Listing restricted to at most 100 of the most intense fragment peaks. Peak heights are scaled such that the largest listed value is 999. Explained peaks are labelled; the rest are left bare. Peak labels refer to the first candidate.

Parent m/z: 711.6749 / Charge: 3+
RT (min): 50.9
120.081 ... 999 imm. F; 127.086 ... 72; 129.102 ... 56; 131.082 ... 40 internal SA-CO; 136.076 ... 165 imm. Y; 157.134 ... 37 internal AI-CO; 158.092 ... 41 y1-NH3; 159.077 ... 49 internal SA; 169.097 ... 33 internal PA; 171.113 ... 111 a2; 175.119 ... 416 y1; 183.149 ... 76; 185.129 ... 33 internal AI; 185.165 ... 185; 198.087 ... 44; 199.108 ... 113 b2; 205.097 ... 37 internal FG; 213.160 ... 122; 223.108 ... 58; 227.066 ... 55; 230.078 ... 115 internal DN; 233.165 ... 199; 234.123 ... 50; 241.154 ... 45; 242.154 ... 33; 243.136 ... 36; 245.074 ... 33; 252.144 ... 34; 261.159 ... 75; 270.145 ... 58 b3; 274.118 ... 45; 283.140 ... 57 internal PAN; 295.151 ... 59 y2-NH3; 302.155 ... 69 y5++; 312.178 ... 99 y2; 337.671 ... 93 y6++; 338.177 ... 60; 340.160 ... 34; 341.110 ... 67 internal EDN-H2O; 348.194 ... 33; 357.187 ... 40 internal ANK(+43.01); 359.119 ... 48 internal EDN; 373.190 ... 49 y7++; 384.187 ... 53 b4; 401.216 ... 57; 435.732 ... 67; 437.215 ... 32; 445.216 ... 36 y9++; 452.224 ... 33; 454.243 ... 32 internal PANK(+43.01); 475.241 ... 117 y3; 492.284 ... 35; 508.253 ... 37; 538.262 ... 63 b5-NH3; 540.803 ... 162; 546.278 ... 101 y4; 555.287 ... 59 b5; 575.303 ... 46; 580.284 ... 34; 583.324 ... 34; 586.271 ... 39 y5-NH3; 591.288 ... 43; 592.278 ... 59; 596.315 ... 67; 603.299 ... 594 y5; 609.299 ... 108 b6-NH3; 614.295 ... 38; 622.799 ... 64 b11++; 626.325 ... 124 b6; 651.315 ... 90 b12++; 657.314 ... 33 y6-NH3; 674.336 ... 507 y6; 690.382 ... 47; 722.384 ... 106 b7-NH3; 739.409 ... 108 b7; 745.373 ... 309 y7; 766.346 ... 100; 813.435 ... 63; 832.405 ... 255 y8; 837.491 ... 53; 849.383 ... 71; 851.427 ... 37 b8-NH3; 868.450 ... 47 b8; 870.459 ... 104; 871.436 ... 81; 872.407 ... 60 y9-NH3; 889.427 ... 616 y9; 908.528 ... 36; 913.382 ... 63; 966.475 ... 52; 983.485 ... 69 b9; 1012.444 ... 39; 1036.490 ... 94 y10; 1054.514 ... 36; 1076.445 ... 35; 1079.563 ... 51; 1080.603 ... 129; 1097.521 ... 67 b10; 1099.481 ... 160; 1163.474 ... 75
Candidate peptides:
1. TPANK(+43.01)AIEDNFGSAAGAYHR (likely)
Measured neutral mass: 2132.003 Da

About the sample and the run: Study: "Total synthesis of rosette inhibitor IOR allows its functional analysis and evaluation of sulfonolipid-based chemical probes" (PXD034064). Proteins were digested with trypsin.